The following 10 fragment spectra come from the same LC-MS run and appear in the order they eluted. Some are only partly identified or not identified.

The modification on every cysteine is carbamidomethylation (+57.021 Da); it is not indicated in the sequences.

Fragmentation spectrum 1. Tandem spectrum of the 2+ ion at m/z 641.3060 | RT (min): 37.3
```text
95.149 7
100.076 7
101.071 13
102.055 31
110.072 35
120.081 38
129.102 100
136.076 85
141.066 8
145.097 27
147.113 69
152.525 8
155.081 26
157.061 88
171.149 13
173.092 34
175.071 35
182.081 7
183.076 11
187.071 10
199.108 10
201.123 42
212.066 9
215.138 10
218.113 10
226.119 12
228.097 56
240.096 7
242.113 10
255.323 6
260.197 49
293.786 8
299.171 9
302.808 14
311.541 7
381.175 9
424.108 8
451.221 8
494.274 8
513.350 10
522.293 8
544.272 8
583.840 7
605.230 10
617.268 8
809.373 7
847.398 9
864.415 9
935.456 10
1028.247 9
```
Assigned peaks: y1 at 147.113, y2 at 260.197, y4 at 522.293, y7 at 864.415, y8 at 935.456, b2 at 175.071, y1-H2O at 129.102, y7-NH3 at 847.398, b2-H2O at 157.061, b3-H2O at 228.097, a3 at 218.113, imm F at 120.081
Best hit: SSATANNNFDIK (99%)
Theoretical neutral mass: 1280.5997 Da | Error: -1.8 ppm | Share of listed intensity explained: 46% | Peptide ends: one end was not made by the enzyme

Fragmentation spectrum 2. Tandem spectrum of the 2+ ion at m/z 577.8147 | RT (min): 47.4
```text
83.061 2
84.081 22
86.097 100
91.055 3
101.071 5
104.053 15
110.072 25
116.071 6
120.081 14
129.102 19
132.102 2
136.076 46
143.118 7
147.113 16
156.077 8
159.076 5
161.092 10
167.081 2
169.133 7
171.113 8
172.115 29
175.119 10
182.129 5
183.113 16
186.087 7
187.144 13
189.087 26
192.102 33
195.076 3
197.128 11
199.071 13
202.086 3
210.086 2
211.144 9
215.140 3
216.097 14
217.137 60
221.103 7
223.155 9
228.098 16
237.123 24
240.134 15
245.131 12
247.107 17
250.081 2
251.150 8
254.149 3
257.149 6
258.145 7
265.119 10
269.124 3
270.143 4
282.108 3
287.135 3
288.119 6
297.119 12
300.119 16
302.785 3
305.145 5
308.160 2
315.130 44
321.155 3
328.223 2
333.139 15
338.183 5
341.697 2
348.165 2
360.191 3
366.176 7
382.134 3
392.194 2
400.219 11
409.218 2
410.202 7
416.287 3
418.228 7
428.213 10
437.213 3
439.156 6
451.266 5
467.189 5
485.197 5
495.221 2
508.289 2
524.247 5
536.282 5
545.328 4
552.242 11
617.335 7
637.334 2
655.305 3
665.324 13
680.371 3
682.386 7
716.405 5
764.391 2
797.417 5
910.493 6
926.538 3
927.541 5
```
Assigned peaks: y1 at 147.113, y4 at 416.287, y5 at 545.328, y6 at 682.386, y6++ at 341.697, y7 at 797.417, y8 at 910.493, b2 at 245.131, y1-H2O at 129.102, a2 at 217.137, internal LDH at 366.176, internal DHE at 382.134, internal HEGL at 437.213, internal DHEG at 439.156, internal LDHE at 495.221, imm K-NH3 at 84.081, imm L/I at 86.097, imm M at 104.053, imm H at 110.072
Best hit: MILDHEGLVK (80%)

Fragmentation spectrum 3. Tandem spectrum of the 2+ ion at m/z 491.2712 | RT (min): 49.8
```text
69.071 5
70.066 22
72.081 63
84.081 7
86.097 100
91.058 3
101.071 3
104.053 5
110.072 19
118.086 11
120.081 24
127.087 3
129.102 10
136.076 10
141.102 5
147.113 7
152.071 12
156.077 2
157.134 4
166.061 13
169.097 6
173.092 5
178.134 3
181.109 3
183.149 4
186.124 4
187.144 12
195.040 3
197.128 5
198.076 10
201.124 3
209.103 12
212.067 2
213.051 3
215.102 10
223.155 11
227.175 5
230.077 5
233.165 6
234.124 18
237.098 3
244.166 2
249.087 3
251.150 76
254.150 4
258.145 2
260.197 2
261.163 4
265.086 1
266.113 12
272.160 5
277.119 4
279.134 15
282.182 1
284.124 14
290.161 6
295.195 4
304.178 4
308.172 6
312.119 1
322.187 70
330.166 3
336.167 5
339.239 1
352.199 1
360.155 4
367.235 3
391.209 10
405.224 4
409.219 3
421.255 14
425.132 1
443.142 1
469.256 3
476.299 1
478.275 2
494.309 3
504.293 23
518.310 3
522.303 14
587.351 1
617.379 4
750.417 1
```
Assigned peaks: y1 at 118.086, b2 at 251.150, b3 at 322.187, b4 at 421.255, b5 at 522.303, b7 at 750.417, y2-NH3 at 215.102, b3-H2O at 304.178, b5-H2O at 504.293, b6-H2O at 617.379, a2 at 223.155, a5 at 494.309, internal HA-CO at 181.109, internal VT at 201.124, internal HA at 209.103, internal DN at 230.077, internal AVT-H2O at 254.150, internal AVT at 272.160, internal HAV at 308.172, internal TID at 330.166, internal HAVT at 409.219, imm V at 72.081, imm L/I at 86.097, imm H at 110.072
Best hit: LHAVTIDNV (98%)
Theoretical neutral mass: 980.5291 Da | Error: -1.3 ppm | Share of listed intensity explained: 58% | Peptide ends: one end was not made by the enzyme

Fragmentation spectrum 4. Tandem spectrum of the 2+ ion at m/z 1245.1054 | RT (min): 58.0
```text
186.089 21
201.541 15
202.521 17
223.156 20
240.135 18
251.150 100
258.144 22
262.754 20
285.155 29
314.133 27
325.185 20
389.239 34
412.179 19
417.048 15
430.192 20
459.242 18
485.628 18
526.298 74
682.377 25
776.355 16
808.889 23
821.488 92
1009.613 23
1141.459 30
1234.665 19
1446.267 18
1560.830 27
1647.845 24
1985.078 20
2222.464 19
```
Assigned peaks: y3 at 389.239, y4 at 526.298, y7 at 821.488, y10 at 1234.665, b2 at 258.144, b4 at 430.192, b11 at 1141.459, b2-H2O at 240.135, b4-H2O at 412.179, internal PES at 314.133
Best hit: KEGDDAPESPDIHFEPVVHLEK at M+1 (90%)
Theoretical neutral mass: 2487.1918 Da | Share of listed intensity explained: 42%

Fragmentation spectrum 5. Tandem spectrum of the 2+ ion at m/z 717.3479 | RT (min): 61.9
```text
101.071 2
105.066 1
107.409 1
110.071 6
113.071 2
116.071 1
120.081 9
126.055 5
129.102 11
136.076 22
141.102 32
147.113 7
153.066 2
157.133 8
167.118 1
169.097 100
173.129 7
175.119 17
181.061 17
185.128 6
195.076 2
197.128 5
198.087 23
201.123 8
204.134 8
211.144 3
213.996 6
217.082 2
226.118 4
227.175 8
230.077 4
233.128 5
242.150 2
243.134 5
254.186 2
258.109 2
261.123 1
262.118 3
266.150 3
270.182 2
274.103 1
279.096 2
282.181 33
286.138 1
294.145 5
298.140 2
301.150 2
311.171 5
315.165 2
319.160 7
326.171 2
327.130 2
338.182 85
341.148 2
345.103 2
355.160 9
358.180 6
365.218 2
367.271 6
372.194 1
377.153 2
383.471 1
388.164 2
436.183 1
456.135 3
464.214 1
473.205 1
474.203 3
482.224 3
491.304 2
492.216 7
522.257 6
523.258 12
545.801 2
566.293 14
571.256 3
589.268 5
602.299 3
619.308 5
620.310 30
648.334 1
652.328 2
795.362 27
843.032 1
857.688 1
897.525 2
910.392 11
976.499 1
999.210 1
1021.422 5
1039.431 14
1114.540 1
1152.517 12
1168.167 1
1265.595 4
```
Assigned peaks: y1 at 175.119, y2 at 338.182, y4 at 566.293, y7 at 795.362, y8 at 910.392, y9 at 1039.431, y10 at 1152.517, y11 at 1265.595, b2 at 169.097, b3 at 282.181, y3-NH3 at 436.183, y9-H2O at 1021.422, a2 at 141.102, a3 at 254.186, internal AI-CO at 157.133, internal AI at 185.128, internal IL at 227.175, internal DGG at 230.077, internal LE at 243.134, internal DY at 279.096, internal GDI at 286.138, internal DGGD at 345.103, imm Y at 136.076
Best hit: PAILEDGGDIDYR (99%)
Theoretical neutral mass: 1432.6834 Da | Error: -1.5 ppm | Share of listed intensity explained: 58%

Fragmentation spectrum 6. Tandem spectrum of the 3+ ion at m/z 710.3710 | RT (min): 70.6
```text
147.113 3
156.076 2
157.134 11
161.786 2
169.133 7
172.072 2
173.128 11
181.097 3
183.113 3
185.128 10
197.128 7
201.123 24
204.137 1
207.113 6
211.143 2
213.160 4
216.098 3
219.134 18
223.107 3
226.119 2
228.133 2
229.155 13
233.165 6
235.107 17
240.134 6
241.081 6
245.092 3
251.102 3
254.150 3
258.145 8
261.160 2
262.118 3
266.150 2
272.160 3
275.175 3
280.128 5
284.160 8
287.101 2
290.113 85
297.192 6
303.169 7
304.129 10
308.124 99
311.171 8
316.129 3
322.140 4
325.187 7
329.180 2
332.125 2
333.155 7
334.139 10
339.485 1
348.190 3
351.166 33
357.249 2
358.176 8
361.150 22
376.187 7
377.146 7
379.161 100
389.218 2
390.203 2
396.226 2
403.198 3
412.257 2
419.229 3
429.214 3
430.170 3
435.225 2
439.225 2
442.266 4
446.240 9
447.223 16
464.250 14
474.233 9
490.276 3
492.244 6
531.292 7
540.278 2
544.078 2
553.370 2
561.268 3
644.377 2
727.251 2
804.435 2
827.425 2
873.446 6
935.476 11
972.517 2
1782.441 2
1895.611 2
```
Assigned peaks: y1 at 147.113, y2 at 261.160, y4 at 531.292, y4++ at 266.150, y5 at 644.377, y6++ at 396.226, b3 at 228.133, y3-NH3 at 358.176, y15-H2O++ at 873.446, b10-H2O++ at 474.233
Best hit: GLGHAFGPDITDRFLRNNK at M+1 (30%)

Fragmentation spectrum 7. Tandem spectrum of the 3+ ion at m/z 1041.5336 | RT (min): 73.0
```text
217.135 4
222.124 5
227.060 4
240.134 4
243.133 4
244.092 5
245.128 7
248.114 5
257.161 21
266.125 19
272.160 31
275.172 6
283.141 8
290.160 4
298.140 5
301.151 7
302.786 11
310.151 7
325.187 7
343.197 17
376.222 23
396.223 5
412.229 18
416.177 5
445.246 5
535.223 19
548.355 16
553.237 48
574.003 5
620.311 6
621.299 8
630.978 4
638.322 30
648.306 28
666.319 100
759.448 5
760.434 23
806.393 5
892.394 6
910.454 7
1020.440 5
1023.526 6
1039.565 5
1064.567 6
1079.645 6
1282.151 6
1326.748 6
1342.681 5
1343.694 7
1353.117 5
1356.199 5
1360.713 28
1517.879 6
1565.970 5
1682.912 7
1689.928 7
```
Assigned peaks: y2 at 275.172, y3 at 412.229, y9 at 1064.567, y13 at 1517.879, y13++ at 759.448, y15 at 1689.928, b3 at 272.160, b4 at 343.197, b9 at 892.394, b26++ at 1356.199, y2-H2O at 257.161, y5-NH3++ at 298.140, b4-H2O at 325.187, b5-H2O at 396.223, b11-NH3++ at 535.223, internal AGD at 244.092
Best hit: SIAAAFGNCHGLYAGDIALRPEILAEHQK (90%)
Theoretical neutral mass: 3121.5767 Da | Error: +0.7 ppm | Share of listed intensity explained: 25% | Peptide ends: one end was not made by the enzyme

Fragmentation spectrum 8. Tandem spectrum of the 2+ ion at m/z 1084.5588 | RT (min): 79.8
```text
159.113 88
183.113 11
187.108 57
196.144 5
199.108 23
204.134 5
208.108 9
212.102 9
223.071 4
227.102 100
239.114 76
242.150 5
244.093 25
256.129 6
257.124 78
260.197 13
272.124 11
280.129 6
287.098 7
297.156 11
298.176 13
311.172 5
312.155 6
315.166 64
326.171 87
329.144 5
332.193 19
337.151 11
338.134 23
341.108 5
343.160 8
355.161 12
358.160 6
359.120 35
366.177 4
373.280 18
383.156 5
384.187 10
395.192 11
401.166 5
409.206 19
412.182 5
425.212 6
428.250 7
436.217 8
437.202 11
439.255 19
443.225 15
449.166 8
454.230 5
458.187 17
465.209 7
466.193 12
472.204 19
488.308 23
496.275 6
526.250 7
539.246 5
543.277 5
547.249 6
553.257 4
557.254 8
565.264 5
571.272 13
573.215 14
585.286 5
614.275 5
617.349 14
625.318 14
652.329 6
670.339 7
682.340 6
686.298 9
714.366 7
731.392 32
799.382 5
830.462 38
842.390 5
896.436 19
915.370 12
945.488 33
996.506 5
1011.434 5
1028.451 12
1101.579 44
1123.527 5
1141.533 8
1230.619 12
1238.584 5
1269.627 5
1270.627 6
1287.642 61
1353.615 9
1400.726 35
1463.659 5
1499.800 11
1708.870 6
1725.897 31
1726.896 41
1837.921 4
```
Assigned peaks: y2 at 260.197, y3 at 373.280, y4 at 488.308, y5 at 617.349, y6 at 731.392, y7 at 830.462, y8 at 945.488, y10 at 1101.579, y11 at 1230.619, y12 at 1287.642, y13 at 1400.726, y14 at 1499.800, y16 at 1725.897, b2 at 187.108, b3 at 315.166, b4 at 443.225, y6-NH3 at 714.366, y12-H2O at 1269.627, y12-NH3 at 1270.627, y16-NH3 at 1708.870, b3-H2O at 297.156, b4-H2O at 425.212, a2 at 159.113, internal GEG at 244.093, internal GVD at 272.124, internal PEV at 326.171, internal DVN at 329.144, internal QPE-H2O at 337.151, internal NED-H2O at 341.108, internal VNE at 343.160, internal QPE at 355.161, internal EDL at 358.160, internal NED at 359.120, internal EGVD at 401.166, internal PEVL at 439.255, internal QPEV at 454.230, internal DVNE at 458.187, internal NEDL at 472.204, internal PEVLG at 496.275, internal PEVLGE at 625.318, y16 isotope at 1726.896
Best hit: SVQQPEVLGEGVDVNEDLIK (99%)
Theoretical neutral mass: 2167.1008 Da | Error: +1.0 ppm | Share of listed intensity explained: 57% | Peptide ends: one end was not made by the enzyme

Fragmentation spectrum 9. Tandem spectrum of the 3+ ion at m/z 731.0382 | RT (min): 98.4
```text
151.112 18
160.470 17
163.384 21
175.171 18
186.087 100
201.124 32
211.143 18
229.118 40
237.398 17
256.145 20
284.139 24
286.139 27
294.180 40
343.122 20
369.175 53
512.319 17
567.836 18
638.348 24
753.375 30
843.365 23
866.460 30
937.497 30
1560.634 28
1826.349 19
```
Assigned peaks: y2 at 294.180, y6 at 638.348, y7 at 753.375, y8 at 866.460, y9 at 937.497, b2 at 186.087
Best hit: ANLPWGSSNVDIAIDSTGVFK (90%)
Theoretical neutral mass: 2190.0957 Da | Error: -1.3 ppm | Share of listed intensity explained: 37% | Peptide ends: one end was not made by the enzyme

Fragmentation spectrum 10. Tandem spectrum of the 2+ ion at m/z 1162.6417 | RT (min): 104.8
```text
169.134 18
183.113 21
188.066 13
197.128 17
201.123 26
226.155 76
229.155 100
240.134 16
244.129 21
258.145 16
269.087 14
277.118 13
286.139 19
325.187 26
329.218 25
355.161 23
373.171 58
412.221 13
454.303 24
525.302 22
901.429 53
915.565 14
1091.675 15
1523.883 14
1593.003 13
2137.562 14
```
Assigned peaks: y2 at 229.155, y4 at 454.303, y10 at 1091.675, y14 at 1523.883, b2 at 201.123, b3 at 258.145, b2-H2O at 183.113, b3-H2O at 240.134, internal SGV at 244.129, internal GVE at 286.139, internal PVQ at 325.187, internal SGVE at 373.171, internal PVQS at 412.221, internal PVQSL at 525.302
Best hit: ISGVEVESPTSFPVQSLIPKPL (90%)
Theoretical neutral mass: 2323.2675 Da | Error: +0.6 ppm | Share of listed intensity explained: 57% | Peptide ends: one end was not made by the enzyme

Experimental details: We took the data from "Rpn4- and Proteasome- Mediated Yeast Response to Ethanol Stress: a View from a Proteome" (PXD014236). Organism(s): Saccharomyces cerevisiae. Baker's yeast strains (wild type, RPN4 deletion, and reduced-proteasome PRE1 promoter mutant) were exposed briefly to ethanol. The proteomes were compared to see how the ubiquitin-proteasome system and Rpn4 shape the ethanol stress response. Proteolysis was carried out with trypsin. The measurements were made on Q Exactive HF.